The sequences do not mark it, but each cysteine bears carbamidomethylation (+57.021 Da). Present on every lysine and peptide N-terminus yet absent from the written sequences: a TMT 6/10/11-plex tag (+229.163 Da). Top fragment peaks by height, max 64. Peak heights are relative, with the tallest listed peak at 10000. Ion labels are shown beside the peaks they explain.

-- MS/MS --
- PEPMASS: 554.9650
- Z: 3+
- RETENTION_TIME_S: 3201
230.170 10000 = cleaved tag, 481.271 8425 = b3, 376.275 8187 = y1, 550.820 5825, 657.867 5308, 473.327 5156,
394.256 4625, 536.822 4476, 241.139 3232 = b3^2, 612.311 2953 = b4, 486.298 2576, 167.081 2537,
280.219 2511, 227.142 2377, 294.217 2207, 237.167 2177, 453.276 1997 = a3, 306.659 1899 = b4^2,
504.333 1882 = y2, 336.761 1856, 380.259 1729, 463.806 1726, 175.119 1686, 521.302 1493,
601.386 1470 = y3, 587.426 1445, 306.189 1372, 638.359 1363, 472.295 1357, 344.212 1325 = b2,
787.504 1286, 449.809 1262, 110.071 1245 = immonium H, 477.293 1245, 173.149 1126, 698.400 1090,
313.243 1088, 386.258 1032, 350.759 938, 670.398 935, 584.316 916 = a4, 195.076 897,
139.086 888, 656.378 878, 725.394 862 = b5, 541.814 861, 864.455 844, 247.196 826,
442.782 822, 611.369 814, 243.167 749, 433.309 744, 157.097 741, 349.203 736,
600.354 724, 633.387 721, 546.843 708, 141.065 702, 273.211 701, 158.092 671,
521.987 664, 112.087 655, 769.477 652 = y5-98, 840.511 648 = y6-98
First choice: GGHMIAVS(+79.97)PQK
Match confidence: 0.99
Backbone bonds with an ion: 7 of 10 | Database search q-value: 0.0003 | Protein: YEATS domain-containing protein 2 (YEATS2, Q9ULM3) | Location: 620-630 | Taxon: Homo sapiens

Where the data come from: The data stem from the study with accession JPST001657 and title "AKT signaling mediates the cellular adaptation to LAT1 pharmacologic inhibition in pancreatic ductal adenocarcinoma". The material is from Homo sapiens. Proteins were cut into peptides with trypsin. Spectra from Q Exactive.